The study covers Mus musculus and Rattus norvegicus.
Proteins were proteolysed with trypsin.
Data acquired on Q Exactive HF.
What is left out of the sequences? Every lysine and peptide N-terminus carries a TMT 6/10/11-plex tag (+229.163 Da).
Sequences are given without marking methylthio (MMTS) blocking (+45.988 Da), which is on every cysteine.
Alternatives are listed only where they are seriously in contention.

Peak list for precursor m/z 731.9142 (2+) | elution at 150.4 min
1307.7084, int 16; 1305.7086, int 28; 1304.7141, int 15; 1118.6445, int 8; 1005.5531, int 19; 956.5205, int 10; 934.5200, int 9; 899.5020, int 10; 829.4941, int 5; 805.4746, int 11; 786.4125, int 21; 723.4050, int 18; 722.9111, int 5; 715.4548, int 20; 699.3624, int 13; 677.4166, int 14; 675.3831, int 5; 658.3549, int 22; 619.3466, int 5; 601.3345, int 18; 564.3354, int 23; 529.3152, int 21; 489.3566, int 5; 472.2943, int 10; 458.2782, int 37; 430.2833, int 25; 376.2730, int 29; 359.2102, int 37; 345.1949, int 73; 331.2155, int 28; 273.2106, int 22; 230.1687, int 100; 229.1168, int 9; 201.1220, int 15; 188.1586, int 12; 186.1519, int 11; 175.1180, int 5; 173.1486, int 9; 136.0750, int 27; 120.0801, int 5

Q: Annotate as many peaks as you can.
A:
mz,ion
376.2730,y1+
564.3354,y3+
677.4166,y4+
805.4746,y5+
934.5200,y6+
1005.5531,y7+
1118.6445,y8+
345.1949,b1+
458.2782,b2+
529.3152,b3+
658.3549,b4+
786.4125,b5+
899.5020,b6+
956.5205,b7+
430.2833,a2+
722.9111,precursor-H2O++
723.4050,precursor-NH3++
230.1687,cleaved tag

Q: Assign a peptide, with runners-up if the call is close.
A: DIAEQLGMK
Match confidence: high